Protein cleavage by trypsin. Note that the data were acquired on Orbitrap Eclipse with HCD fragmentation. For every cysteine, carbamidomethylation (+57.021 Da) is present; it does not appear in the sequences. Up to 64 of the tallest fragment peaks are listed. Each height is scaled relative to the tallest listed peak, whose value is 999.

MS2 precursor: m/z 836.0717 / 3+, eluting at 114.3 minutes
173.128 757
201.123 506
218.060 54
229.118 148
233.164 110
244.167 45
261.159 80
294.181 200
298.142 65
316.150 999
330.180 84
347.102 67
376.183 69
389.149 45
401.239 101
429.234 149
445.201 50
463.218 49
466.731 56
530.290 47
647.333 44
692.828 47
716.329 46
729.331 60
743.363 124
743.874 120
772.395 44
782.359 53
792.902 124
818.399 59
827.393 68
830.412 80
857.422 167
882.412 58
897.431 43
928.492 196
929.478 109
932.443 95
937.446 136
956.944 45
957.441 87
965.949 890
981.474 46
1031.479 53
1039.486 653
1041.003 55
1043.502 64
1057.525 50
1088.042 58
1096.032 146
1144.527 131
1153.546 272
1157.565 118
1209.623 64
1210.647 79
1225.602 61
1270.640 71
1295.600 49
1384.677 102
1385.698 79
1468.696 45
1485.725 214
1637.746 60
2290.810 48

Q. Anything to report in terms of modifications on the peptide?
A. No.

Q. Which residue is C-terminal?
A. Lysine, written K.

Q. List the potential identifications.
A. SLDLFGCEVTNLNDYRESVFK, probability 0.90

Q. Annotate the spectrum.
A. 173.128 -> a_2+, 201.123 -> b_2+, 218.060 -> internal-GC, 229.118 -> internal-LD, 233.164 -> internal-LF-CO, 261.159 -> internal-LF, 294.181 -> y_2+, 298.142 -> b_3-H2O+, 316.150 -> b_3+, 347.102 -> internal-GCE, 389.149 -> internal-CEV, 401.239 -> a_4+, 429.234 -> b_4+, 463.218 -> internal-ESVF, 743.363 -> y_12++, 792.902 -> y_13++, 857.422 -> y_14++, 928.492 -> y_7+, 937.446 -> y_15++, 956.944 -> y_16-H2O++, 957.441 -> y_16-NH3++, 965.949 -> y_16++, 1039.486 -> y_17++, 1043.502 -> y_8+, 1096.032 -> y_18++, 1144.527 -> y_19-H2O++, 1153.546 -> y_19++, 1157.565 -> y_9+, 1270.640 -> y_10+, 1384.677 -> y_11+, 1468.696 -> y_12-NH3+, 1485.725 -> y_12+